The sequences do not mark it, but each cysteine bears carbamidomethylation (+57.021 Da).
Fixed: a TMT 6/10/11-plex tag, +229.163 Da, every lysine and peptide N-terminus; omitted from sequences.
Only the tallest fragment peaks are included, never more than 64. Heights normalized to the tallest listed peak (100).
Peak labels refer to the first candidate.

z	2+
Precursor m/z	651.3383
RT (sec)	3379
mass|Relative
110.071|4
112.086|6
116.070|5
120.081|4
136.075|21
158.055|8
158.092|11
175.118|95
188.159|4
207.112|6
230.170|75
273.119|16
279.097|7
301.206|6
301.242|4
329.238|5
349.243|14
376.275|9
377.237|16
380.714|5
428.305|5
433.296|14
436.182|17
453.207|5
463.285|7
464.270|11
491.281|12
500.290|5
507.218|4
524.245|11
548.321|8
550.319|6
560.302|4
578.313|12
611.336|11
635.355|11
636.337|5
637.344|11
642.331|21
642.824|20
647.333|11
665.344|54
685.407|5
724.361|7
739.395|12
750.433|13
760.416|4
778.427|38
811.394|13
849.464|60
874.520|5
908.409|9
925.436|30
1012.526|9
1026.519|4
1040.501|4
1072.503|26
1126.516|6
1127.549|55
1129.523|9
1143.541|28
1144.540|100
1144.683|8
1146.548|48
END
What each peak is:
y1: 175.12
y3: 453.21
y4: 524.25
y6: 724.36
y7: 811.39
y8: 925.44
b1: 377.24
b2: 491.28
b3: 578.31
b4: 665.34
b5: 778.43
b6: 849.46
b7: 1012.53
b8: 1127.55
y1-NH3: 158.09
y2-NH3: 273.12
y3-NH3: 436.18
y4-NH3: 507.22
y8-NH3: 908.41
b3-H2O: 560.30
b4-H2O: 647.33
b5-H2O: 760.42
a1: 349.24
a2: 463.29
a3: 550.32
a4: 637.34
a5: 750.43
precursor-H2O++: 642.33
precursor-NH3++: 642.82
YD internal: 279.10
imm R-NH3: 112.09
imm F: 120.08
imm Y: 136.08
intact tag: 230.17
Plausible peptides:
  FNSSIAYDR: high
Formula: C55[13C]4H89N14[15N]O18; Precursor error: +0.5 ppm; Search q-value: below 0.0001; Taxon: Felis catus; Observed mass: 1300.662 Da; Order not fixed by the main ion series: none

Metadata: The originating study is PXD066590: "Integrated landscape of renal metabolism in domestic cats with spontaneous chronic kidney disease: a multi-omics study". This sample is of Felis catus origin. Conditions of this sample: material: kidney cortex. enzyme=trypsin. The instrument used was Orbitrap Fusion Lumos.